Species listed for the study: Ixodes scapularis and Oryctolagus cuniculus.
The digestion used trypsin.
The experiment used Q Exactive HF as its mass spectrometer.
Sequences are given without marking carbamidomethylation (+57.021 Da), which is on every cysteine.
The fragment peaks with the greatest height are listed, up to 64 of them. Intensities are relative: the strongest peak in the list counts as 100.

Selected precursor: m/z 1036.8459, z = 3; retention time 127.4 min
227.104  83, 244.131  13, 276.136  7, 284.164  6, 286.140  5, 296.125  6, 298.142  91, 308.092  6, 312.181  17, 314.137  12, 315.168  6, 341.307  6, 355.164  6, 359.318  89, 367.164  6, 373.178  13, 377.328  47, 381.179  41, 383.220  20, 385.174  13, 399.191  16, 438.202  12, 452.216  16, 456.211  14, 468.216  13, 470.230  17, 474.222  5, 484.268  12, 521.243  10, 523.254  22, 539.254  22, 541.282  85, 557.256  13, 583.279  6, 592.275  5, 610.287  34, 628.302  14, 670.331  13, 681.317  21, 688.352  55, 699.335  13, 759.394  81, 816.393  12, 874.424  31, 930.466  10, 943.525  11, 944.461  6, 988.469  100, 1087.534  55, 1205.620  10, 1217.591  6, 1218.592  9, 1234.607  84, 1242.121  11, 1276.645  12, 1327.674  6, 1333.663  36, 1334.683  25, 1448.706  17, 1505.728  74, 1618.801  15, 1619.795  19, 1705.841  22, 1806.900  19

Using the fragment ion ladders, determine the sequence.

The precursor ion (m/z 1036.8459, charge 3+) has a neutral mass of 3107.516 Da.

For the y series, read from the C-terminus and start from water plus a proton (19.018):
y2 312.181: +293.163 = a gap, perhaps H + R
y3 383.220: +71.039 = A
y4 484.268: +101.048 = T
y5 541.282: +57.014 = G
y6 688.352: +147.070 = F
y7 759.394: +71.042 = A
y8 874.424: +115.030 = D
y9 988.469: +114.045 = N
y10 1087.534: +99.065 = V
y11 1234.607: +147.073 = F
y12 1333.663: +99.056 = V
y13 1448.706: +115.043 = D
y14 1505.728: +57.022 = G
y15 1618.801: +113.073 = L/I
y16 1705.841: +87.040 = S
y17 1806.900: +101.059 = T
From the last y ion up to MH+: 1301.62 = a gap that this step does not resolve

b ladder, read from the N-terminal end, beginning with a proton (1.007):
b(n) 385.174: +384.167 = a gap that this step does not resolve
b(n) 456.211: +71.037 = A
b(n) 557.256: +101.045 = T
b(n) 628.302: +71.046 = A
b(n) 699.335: +71.033 = A

Joining the ladders at b 699.335 and y 1806.900: 603.30 = a gap that this step does not resolve

Result: <gap 384.167>ATAA<gap 603.30>TSLGDVFVNDAFGTA<gap 293.163>, incomplete where a mass is shown. Mass does not tell L from I, so L stands for either.

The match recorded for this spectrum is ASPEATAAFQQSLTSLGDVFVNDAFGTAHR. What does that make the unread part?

ASPE weighs 384.164, for the gap of 384.167.
FQQSL weighs 603.302, for the gap of 603.30.
HR weighs 293.160, for the gap of 293.163.
Peptide mass: 3107.495 Da (calculated).

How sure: 99%
Marked peaks: 988.469 (y9), 298.142 (internal PEA), 541.282 (y5), 1234.607 (y11), 227.104 (internal PE), 759.394 (y7), 1505.728 (y14), 688.352 (y6), 1087.534 (y10), 1333.663 (y12), 610.287 (b7-H2O), 874.424 (y8), 1705.841 (y16), 539.254 (b6-H2O), 681.317 (b8-H2O), 383.220 (y3), 1806.900 (y17), 1619.795 (y15 isotope), 470.230 (internal PEATA), 312.181 (y2), 1448.706 (y13), 399.191 (internal PEAT), 1618.801 (y15), 628.302 (b7), 456.211 (b5), 557.256 (b6), 699.335 (b8), 385.174 (b4), 244.131 (internal ATA), 1276.645 (y24 2+), 438.202 (b5-H2O), 484.268 (y4), 314.137 (internal SPE), 1205.620 (y22 2+), 276.136 (internal FQ), 296.125 (internal SPE-H2O), 315.168 (internal ATAA), 1217.591 (y11-NH3), 367.164 (b4-H2O), 286.140 (internal LGD)